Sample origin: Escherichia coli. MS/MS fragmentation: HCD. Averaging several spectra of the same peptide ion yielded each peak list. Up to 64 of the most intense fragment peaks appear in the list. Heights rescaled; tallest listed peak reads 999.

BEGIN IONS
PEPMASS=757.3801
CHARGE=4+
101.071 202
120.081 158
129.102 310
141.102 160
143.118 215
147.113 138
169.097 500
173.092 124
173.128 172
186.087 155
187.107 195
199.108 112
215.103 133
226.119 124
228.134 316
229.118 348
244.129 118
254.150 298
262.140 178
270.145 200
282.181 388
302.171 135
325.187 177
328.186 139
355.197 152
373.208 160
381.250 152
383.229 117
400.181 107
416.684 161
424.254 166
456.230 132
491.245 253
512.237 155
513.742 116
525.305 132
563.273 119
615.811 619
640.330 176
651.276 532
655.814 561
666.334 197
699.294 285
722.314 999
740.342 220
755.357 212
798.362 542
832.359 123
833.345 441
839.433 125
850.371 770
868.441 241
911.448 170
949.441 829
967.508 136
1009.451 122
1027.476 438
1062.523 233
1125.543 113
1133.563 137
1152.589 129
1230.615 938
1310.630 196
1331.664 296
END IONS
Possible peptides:
  DKPEDAVLD[+43.9898]VQGIATVTPAIVQAC[+57.0215]TQDK, probability 99%
Formula: C128H212N34O48S; Monoisotopic mass: 3025.4914 Da; Matched intensity: 66%; Protein: Acid stress chaperone HdeA (hdeA, P0AES9); Location: 64-91; Species: Escherichia coli; Residues whose order the peaks leave open: D1-K2, P3-V7, D9-V16, T25-Q26
Fragment annotation: immonium Q (101.071); y_1-H2O+ (129.102); int PA-CO (141.102); y_1+ (147.113); int PA (169.097); int AT (173.092); int QG (186.087); int TP (199.108); b_2-H2O+ (226.119); int VQ (228.134); b_2+ (244.129); y_2+ (262.140); int TPA (270.145); int PAI (282.181); int TVT (302.171); int KPE (355.197); int ATVT (373.208); int PAIV (381.250); int TPAI (383.229); y_7-H2O++ (416.684); y_4+ (491.245); int PEDAV (512.237); y_11++ (615.811); y_5+ (651.276); y_12++ (666.334); y_6+ (722.314); b_7+ (755.357); y_7-H2O+ (832.359); y_7-NH3+ (833.345); y_7+ (850.371); b_8+ (868.441); y_8+ (949.441); b_9-H2O+ (1009.451); y_9+ (1062.523); y_10+ (1133.563); y_11+ (1230.615); y_12+ (1331.664)